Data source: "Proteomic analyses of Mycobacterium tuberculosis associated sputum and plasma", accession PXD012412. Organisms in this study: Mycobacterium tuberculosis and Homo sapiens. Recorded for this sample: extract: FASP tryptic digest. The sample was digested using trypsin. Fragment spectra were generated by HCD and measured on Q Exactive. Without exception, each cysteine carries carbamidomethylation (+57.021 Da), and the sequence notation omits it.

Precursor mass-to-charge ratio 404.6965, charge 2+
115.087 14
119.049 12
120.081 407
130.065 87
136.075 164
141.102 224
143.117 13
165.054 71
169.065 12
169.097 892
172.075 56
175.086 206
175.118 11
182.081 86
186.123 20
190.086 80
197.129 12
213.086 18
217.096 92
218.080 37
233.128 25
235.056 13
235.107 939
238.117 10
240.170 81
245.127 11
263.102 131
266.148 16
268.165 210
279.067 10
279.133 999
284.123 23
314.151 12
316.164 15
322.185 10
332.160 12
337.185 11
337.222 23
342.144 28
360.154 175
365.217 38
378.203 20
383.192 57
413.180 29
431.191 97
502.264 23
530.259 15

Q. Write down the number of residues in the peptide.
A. Peptide length = 7 residues.

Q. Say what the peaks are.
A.
182.081 → y1 +Y
279.133 → y2 +P
378.203 → y3 +V
263.102 → b2 +DF
360.154 → b3 +P
431.191 → b4 +A
530.259 → b5 +V
342.144 → b3-18
413.180 → b4-18
235.107 → a2
332.160 → a3
502.264 → a5
141.102 → int PA-28
169.097 → int PA
197.129 → int VP
245.127 → int FP
268.165 → int PAV
316.164 → int FPA
365.217 → int PAVP
120.081 → imm. F
136.075 → imm. Y

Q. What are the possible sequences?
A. DFPAVPY, 95%

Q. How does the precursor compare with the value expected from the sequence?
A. That is an error of -2.3 ppm, since the calculated m/z is 404.6974.

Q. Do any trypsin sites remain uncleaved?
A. No missed sites.

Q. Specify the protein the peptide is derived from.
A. Pancreatic alpha-amylase (AMY2A, P04746, Homo sapiens), residues 140 to 146; the same sequence is also encoded elsewhere (other genes: 2).